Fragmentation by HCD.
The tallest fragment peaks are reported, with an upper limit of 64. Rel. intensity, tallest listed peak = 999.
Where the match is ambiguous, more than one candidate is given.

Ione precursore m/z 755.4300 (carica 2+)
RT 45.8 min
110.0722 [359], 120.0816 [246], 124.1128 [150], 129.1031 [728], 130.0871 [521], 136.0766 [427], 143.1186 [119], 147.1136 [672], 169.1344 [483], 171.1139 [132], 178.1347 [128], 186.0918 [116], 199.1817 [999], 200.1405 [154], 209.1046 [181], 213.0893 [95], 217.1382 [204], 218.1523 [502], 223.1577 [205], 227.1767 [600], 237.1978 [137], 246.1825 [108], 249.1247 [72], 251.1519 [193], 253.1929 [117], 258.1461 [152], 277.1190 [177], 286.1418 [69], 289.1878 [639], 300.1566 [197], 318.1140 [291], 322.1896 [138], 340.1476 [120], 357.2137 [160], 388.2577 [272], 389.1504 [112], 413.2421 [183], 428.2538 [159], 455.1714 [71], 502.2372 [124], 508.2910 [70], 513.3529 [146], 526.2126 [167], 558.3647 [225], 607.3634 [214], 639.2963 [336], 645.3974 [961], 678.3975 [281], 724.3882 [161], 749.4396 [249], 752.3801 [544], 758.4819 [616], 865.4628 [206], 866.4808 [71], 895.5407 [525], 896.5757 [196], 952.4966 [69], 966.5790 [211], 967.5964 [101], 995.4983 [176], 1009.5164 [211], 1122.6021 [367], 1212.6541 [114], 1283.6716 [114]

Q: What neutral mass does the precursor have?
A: By the relation M = (m/z − 1.00728) × 2, M is 1508.845 Da.

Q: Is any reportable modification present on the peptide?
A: No, nothing to report.

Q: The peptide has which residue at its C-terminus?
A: Lysine (K).

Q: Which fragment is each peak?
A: 147.11 is y1+, 218.15 is y2+, 289.19 is y3+, 388.26 is y4+, 558.36 is y6+, 645.40 is y7+, 758.48 is y8+, 895.54 is y9+, 966.58 is y10+, 1212.65 is y12+, 227.18 is b2+, 413.24 is b4+, 752.38 is b7+, 865.46 is b8+, 952.50 is b9+, 1009.52 is b10+, 1122.60 is b11+, 129.10 is y1-H2O+, 130.09 is y1-NH3+, 200.14 is y2-H2O+, 199.18 is a2+, 724.39 is a7+, 143.12 is internal GL-CO, 171.11 is internal GL, 209.10 is internal AH, 223.16 is internal HI-CO, 251.15 is internal HI, 258.15 is internal ISG, 300.16 is internal LAD, 318.11 is internal ADM, 322.19 is internal AHI, 340.15 is internal MAH, 357.21 is internal SGLV, 389.15 is internal ADMA, 455.17 is internal DMAH, 110.07 is immonium H

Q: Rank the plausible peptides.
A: LLADMAHISGLVAAK
Chance of being right: 99%